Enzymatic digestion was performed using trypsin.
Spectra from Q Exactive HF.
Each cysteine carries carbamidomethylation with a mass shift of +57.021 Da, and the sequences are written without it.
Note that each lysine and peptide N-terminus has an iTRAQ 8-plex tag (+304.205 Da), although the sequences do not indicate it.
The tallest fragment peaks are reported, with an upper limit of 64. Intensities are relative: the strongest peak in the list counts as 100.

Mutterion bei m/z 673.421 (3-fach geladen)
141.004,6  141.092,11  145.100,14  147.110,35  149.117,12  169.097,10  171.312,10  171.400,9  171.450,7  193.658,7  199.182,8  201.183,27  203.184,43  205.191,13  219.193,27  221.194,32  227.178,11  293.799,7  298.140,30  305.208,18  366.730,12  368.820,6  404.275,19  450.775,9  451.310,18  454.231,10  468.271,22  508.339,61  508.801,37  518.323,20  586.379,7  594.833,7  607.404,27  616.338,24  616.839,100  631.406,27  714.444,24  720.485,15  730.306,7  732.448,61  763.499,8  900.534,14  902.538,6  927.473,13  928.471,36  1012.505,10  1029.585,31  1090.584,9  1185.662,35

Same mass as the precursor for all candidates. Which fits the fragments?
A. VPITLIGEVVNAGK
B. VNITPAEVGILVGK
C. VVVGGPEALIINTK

Answer: B (VNITPAEVGILVGK).

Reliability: 0.99
Labelled peaks: 305.208 [tag ion], 404.275 [b1+], 451.310 [y1+], 508.339 [y2+], 518.323 [b2+], 586.379 [y9-H2O++], 607.404 [y3+], 631.406 [b3+], 714.444 [b4-H2O+], 720.485 [y4+], 732.448 [b4+], 900.534 [b6+], 1029.585 [b7+], 1185.662 [b9+]